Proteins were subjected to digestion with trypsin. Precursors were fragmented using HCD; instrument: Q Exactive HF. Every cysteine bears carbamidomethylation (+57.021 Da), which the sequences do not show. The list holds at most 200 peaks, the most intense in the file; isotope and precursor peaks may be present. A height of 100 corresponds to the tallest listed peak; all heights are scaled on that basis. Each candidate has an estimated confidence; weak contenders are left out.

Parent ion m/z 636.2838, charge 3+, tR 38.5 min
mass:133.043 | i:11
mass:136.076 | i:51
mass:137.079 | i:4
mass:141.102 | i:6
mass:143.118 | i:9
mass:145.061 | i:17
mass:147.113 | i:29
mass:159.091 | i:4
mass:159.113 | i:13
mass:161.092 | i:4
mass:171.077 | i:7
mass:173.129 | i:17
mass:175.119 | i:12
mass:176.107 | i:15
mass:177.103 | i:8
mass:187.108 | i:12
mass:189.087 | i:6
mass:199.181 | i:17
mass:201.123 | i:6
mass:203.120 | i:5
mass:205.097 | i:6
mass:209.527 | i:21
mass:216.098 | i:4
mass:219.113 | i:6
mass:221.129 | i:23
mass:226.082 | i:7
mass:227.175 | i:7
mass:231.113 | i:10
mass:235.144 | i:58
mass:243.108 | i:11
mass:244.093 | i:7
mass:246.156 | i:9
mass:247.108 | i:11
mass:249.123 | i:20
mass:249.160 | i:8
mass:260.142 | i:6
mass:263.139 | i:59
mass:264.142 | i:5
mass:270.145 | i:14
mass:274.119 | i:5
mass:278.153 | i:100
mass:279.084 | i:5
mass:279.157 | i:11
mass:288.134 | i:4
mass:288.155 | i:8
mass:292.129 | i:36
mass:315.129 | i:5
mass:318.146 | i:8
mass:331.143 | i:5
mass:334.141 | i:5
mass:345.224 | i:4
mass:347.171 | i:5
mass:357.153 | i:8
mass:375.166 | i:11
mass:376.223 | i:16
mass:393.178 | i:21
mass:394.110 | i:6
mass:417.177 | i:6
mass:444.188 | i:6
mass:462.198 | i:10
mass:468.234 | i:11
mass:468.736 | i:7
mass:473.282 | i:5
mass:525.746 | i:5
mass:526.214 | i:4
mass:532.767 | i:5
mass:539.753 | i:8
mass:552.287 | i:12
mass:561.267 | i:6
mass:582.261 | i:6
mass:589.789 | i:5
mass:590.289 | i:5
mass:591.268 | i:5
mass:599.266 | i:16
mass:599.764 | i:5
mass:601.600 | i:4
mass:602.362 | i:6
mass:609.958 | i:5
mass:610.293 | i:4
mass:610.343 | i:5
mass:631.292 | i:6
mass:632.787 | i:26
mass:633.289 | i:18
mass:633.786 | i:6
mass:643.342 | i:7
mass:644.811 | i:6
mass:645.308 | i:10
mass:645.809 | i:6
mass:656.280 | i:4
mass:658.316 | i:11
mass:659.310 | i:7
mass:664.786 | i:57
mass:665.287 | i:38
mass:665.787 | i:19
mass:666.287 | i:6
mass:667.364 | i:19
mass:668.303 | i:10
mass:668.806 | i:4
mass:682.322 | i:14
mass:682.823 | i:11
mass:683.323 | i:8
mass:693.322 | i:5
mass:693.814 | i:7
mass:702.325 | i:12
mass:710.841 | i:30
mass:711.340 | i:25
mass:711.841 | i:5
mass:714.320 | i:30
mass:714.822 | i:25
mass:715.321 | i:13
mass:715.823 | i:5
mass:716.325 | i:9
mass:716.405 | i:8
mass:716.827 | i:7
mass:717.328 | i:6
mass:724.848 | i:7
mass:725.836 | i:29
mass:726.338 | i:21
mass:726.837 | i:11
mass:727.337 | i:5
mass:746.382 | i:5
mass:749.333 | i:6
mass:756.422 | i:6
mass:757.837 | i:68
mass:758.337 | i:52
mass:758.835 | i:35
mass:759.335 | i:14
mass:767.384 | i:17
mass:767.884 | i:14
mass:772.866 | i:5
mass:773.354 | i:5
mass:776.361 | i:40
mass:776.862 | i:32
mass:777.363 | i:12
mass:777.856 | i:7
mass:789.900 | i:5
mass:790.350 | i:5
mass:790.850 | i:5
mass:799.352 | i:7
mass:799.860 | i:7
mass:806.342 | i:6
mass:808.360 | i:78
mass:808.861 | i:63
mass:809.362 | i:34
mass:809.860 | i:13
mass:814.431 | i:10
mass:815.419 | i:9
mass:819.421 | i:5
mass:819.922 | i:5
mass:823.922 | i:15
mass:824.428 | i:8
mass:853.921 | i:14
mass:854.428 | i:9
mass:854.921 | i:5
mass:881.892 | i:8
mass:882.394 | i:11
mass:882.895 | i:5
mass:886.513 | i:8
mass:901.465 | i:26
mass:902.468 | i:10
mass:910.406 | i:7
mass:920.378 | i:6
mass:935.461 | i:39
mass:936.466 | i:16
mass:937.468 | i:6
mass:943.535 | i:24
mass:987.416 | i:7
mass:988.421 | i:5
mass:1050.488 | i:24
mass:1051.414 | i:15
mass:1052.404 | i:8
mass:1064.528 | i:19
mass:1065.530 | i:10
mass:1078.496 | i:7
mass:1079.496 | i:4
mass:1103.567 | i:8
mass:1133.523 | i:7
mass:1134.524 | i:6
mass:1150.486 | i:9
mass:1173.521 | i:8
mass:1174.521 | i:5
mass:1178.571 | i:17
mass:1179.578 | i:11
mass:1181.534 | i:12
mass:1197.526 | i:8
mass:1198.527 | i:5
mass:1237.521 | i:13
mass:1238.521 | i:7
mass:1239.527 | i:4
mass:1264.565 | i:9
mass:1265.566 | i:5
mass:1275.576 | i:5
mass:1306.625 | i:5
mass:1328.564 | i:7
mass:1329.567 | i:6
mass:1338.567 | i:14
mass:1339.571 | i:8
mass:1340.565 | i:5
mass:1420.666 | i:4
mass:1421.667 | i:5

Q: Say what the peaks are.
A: [(278.153, "y2"), (808.360, "y14^2"), (757.837, "b14^2"), (808.861, "y14^2 13C"), (664.786, "y11^2"), (758.337, "b14^2 13C"), (776.361, "y14-CH4SO^2"), (935.461, "y8"), (665.287, "y11^2 13C"), (292.129, "b3"), (758.835, "b14^2 13C2"), (809.362, "y14^2 13C2"), (776.862, "y14-CH4SO^2 13C"), (714.320, "y12^2"), (147.113, "y1"), (632.787, "y11-CH4SO^2"), (714.822, "y12^2 13C"), (1050.488, "y9"), (393.178, "b4"), (665.787, "y11^2 13C2"), (633.289, "y11-CH4SO^2 13C"), (145.061, "b2"), (599.266, "y10^2"), (936.466, "y8 13C"), (270.145, "int(TSV-H2O)"), (759.335, "b14^2 13C3"), (682.322, "y12-CH4SO^2"), (809.860, "y14^2 13C3"), (715.321, "y12^2 13C2"), (777.363, "y14-CH4SO^2 13C2"), (682.823, "y12-CH4SO^2 13C"), (468.234, "y8^2"), (279.157, "y2 13C"), (375.166, "b4-H2O"), (882.394, "y15^2 13C"), (462.198, "b5-H2O"), (1264.565, "y11-CH4SO"), (1197.526, "y10"), (881.892, "y15^2"), (288.155, "int(TSV)"), (683.323, "y12-CH4SO^2 13C2"), (318.146, "int(SVM)"), (799.860, "y14-H2O^2 13C"), (1133.523, "y10-CH4SO"), (799.352, "y14-H2O^2"), (910.406, "y16^2"), (468.736, "y8^2 13C"), (1328.564, "y11"), (260.142, "y2-H2O"), (806.342, "b15-H2O^2"), (937.468, "y8 13C2"), (561.267, "b6-H2O"), (633.786, "y11-CH4SO^2 13C2"), (666.287, "y11^2 13C3"), (1134.524, "y10-CH4SO 13C"), (1329.567, "y11 13C"), (394.110, "int(MM(ox)D)"), (1198.527, "y10 13C"), (1265.566, "y11-CH4SO 13C"), (715.823, "y12^2 13C3"), (599.764, "y10^2 13C"), (882.895, "y15^2 13C2"), (525.746, "y9^2"), (274.119, "b3-H2O")]

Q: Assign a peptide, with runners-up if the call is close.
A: SGFTSVMM(ox)DGSLREDMK [0.90]; else SGFTSVM(ox)MDGSLREDMK [0.05]

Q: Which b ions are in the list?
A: b2, b3, b4 and b14.

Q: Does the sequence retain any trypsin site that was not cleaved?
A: 1; cleavage was missed after R13.

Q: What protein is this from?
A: Fructose-bisphosphate aldolase, chromosomal (cbbAC, Q59100), residues 97 to 113 (not unique: other genes encoding it, 1).